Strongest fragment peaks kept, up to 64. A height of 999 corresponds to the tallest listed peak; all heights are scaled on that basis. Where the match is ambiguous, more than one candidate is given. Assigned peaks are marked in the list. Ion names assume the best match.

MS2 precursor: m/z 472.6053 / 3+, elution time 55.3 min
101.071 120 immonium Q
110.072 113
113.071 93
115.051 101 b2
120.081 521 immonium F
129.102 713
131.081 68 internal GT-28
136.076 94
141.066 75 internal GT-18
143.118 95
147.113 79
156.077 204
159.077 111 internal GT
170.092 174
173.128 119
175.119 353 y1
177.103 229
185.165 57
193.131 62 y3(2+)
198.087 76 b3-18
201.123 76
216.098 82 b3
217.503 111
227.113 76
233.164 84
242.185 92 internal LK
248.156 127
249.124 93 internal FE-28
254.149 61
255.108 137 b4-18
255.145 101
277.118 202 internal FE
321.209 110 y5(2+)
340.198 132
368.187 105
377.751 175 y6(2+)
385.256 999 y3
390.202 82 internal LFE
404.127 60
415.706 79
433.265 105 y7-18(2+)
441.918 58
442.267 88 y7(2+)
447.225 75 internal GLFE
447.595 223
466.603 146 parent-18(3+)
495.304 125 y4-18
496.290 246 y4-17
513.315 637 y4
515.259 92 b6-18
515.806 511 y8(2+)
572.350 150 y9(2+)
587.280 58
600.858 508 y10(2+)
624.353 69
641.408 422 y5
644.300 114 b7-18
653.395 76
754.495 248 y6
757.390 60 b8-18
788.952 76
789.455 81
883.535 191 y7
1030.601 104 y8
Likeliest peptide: GGTGLFELKQPLR, probability 99%
Modified residues: none; Theoretical neutral mass: 1414.7932 Da; Share of listed intensity explained: 67%; Bond coverage: 10 of 12; Protein's organism: Mus musculus; Order not fixed by the main ion series: P11-L12

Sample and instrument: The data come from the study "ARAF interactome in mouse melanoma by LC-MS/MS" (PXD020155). The sample is from Mus musculus. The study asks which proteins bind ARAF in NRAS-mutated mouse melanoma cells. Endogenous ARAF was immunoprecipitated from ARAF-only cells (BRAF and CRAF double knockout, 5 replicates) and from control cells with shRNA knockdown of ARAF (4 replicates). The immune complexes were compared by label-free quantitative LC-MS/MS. Recorded for this sample: strain: NRAS-mutated mouse melanoma cells; material: cultured melanoma cells; medium: HAM F-12 with 10% fetal bovine serum; extract: anti-ARAF immunoprecipitation, on-bead tryptic digest. Enzyme used for proteolysis: trypsin. The mass spectrometer used was Q Exactive HF-X, with HCD as the fragmentation method.